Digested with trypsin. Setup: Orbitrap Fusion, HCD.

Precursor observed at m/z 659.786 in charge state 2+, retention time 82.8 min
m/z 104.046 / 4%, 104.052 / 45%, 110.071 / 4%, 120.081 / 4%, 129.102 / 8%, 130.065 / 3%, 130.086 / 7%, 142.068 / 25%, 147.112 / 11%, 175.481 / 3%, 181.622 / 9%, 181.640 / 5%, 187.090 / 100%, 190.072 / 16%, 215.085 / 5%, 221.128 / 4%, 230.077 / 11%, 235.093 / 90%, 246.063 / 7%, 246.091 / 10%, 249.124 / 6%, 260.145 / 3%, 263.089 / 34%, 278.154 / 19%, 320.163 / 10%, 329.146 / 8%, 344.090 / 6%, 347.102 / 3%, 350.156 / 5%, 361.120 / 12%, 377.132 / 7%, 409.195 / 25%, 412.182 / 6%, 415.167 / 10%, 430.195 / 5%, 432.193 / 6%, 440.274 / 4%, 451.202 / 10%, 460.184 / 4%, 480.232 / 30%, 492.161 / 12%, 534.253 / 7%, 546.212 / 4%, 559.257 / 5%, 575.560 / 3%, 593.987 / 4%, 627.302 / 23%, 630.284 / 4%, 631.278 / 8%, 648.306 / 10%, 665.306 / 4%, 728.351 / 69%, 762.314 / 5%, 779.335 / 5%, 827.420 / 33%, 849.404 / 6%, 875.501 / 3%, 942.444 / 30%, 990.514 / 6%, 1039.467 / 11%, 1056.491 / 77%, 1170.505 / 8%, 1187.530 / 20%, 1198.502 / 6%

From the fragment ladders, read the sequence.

The precursor has m/z 659.786 and charge 2+, which gives a neutral mass of 1317.557 Da.

y series read C-terminus first; origin at water plus a proton (19.018):
y1 147.112: +128.094 = K
y2 278.154: +131.042 = M
y3 409.195: +131.041 = M
y4 480.232: +71.037 = A
y5 627.302: +147.070 = F
y6 728.351: +101.049 = T
y7 827.420: +99.069 = V
y8 942.444: +115.024 = D
y9 1056.491: +114.047 = N
y10 1187.530: +131.039 = M
Delta mass, final y ion to intact peptide (MH+): 131.03 = M

Stepping through the b ions from the N-terminus, beginning from a proton (1.007):
b2 263.089: +262.082 = a gap (could be D + F, or D + M(+15.99), or M + M, in either order)
b3 377.132: +114.043 = N
b4 492.161: +115.029 = D

The peptide matched here is MMNDVTFAMMK; its mass is calculated as 1317.559 Da.

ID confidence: firm, 99%
Annotation: 104.052: imm(M), 120.081: imm(F), 129.102: y1-H2O, 130.086: y1-NH3, 147.112: y1, 221.128: int TF-CO, 230.077: int ND, 235.093: a2, 246.091: int MN, 249.124: int TF, 260.145: y2-H2O, 263.089: b2, 278.154: y2, 320.163: int TFA, 329.146: int NDV, 350.156: int FAM, 361.120: int MND, 377.132: b3, 409.195: y3, 430.195: int NDVT, 451.202: int TFAM, 460.184: int MNDV, 480.232: y4, 492.161: b4, 627.302: y5, 728.351: y6, 827.420: y7, 942.444: y8, 1039.467: y9-NH3, 1056.491: y9, 1170.505: y10-NH3, 1187.530: y10